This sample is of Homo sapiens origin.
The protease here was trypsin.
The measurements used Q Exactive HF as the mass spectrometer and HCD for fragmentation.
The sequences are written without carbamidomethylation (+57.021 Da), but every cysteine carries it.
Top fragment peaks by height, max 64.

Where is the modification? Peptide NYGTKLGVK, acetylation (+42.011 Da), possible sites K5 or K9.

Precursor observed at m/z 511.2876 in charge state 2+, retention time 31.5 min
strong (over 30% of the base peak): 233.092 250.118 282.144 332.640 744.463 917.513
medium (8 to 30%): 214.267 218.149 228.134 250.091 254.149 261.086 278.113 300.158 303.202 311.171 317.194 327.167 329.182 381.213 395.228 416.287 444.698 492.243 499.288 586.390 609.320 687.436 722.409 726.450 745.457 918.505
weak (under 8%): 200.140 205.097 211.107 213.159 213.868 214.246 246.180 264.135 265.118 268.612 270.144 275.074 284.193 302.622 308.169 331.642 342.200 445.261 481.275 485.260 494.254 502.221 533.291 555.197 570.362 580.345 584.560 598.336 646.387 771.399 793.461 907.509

ion(s): y2 at 246.180, y3 at 303.202 and y4 at 416.287 | fits: K5 | does not fit: K9. NYGTK(+42.01)LGVK, modified at K5.

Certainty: 0.99
Annotation:
246.180: y2
303.202: y3
416.287: y4
586.390: y5
687.436: y6
744.463: y7
278.113: b2
726.450: y7-H2O
445.261: y8-H2O²⁺
261.086: b2-NH3
250.118: a2
311.171: internal GTK(+42.01)-H2O
329.182: internal GTK(+42.01)
492.243: internal YGTK(+42.01)